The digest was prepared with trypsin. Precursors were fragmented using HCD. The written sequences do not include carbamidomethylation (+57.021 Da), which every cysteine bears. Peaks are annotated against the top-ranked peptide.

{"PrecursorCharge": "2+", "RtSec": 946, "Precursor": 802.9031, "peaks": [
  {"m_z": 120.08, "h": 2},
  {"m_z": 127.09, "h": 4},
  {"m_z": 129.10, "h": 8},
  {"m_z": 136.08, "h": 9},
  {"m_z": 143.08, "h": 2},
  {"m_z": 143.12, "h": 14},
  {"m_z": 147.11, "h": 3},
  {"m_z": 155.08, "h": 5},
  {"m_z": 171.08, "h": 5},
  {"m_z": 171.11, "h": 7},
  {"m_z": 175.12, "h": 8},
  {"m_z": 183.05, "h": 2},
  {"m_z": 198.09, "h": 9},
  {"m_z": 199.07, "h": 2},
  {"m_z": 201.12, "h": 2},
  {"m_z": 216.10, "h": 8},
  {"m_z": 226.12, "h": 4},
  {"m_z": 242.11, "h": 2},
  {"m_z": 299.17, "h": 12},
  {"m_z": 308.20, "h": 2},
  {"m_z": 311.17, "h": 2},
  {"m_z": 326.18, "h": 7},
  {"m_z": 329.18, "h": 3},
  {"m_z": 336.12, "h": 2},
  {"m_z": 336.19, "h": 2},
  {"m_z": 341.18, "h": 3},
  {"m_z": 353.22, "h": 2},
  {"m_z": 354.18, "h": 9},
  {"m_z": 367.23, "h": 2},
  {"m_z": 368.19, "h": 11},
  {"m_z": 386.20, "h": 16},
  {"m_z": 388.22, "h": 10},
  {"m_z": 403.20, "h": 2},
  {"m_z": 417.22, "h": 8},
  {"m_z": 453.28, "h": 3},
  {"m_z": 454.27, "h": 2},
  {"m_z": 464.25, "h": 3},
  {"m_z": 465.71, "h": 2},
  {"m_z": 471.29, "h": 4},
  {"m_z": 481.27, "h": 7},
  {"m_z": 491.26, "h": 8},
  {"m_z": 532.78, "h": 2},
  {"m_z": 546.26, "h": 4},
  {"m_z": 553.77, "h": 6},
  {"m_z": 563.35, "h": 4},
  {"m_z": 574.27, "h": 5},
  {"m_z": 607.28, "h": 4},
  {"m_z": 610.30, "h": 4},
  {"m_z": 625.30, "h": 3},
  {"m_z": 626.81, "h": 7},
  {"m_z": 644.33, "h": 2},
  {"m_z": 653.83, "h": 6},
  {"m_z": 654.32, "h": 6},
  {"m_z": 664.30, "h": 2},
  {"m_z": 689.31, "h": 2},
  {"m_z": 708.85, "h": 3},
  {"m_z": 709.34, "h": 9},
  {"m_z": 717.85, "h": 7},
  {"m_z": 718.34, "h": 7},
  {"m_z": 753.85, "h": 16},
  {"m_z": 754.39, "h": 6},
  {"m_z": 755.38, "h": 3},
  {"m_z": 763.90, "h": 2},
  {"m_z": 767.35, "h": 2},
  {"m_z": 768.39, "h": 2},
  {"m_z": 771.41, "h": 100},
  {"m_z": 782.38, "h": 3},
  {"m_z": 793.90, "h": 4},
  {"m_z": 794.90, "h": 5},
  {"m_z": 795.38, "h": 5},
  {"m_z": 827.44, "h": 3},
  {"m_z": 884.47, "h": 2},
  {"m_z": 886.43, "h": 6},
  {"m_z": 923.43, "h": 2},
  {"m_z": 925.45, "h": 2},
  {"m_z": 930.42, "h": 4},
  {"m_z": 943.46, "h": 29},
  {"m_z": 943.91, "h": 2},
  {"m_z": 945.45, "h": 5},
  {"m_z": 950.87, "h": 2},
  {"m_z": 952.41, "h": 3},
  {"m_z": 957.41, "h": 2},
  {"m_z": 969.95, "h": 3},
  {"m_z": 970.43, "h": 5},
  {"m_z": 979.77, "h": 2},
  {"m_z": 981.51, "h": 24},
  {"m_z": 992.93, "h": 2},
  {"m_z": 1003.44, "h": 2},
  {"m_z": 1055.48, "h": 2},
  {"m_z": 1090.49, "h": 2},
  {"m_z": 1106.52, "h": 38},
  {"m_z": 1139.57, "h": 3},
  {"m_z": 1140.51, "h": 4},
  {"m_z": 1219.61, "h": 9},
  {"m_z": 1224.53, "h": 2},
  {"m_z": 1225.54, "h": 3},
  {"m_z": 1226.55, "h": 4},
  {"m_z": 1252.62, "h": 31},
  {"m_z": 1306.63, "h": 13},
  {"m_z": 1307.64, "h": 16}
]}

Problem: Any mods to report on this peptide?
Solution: No modification to report.

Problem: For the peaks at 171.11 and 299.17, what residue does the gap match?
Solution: Here the gap is 128.06, a match for glutamine (Q) with its residue mass of 128.06.

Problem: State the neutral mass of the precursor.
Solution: 1603.792 Da [(m/z − 1.00728) × 2].

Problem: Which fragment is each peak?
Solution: 175.12 is y1+ +R | 417.22 is y3+ +NQ | 546.26 is y4+ +E | 771.41 is y6+ +PK | 886.43 is y7+ +D | 943.46 is y8+ +G | 1106.52 is y9+ +Y | 553.77 is y9++ | 1219.61 is y10+ +L | 610.30 is y10++ | 1306.63 is y11+ +S | 653.83 is y11++ | 717.85 is y12++ +Q | 171.11 is b2+ +GI | 299.17 is b3+ +Q | 386.20 is b4+ +S | 754.39 is y6-NH3+ | 925.45 is y8-H2O+ | 708.85 is y12-H2O++ | 709.34 is y12-NH3++ | 368.19 is b4-H2O+ | 481.27 is b5-H2O+ | 644.33 is b6-H2O+ | 143.12 is a2+ | 793.90 is precursor-H2O++ | 198.09 is int. QS-H2O | 201.12 is int. SL | 216.10 is int. QS | 311.17 is int. IQS-H2O | 329.18 is int. IQS | 336.12 is int. YGD | 341.18 is int. DPK | 136.08 is Imm-Y | 1307.64 is y11+ iso1

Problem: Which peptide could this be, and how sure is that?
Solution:
  GIQSLYGDPKENQR [99%]

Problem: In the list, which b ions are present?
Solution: b2, b3 and b4.

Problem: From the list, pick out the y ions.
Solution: y1, y3, y4, y6, y7, y8, y9, y10, y11 and y12.